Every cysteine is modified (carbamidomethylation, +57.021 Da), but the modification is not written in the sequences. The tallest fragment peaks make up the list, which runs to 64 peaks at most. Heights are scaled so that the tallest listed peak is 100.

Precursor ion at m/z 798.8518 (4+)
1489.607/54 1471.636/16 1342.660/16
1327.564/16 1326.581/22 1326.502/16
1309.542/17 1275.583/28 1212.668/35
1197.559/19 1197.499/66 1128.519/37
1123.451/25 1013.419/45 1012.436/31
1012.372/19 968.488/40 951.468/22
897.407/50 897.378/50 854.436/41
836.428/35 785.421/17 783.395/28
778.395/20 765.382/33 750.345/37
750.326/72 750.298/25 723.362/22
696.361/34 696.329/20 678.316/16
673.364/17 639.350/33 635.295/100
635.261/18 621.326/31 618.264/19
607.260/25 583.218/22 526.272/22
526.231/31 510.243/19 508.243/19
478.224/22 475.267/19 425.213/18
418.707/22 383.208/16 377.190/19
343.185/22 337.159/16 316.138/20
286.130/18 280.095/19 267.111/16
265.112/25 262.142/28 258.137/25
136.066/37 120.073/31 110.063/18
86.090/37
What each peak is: 475.27 y4, 635.30 y5, 750.33 y6, 897.38 y7, 1197.50 y10, 1489.61 y12, 425.21 b4, 526.27 b5, 639.35 b6, 696.36 b7, 783.40 b8, 854.44 b9, 968.49 b10, 1128.52 b11, 1275.58 b12, 618.26 y5-NH3, 1123.45 y9-NH3, 508.24 b5-H2O, 621.33 b6-H2O, 765.38 b8-H2O, 836.43 b9-H2O, 951.47 b10-NH3
Top candidate: HSLSTLGSANCFLDSLYEGQDFDCNVSR
Match confidence: 99%
Modified residues: only the fixed ones
Molecular formula: C134H202N38O49S2
Calculated mass: 3191.3924 Da
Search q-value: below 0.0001

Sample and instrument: Origin (species): Homo sapiens. Sample details: strain: induced pluripotent stem cell line 606A1, passage 46; material: cell lysate. Proteolytic enzyme: trypsin. The measurements were made on TripleTOF 5600.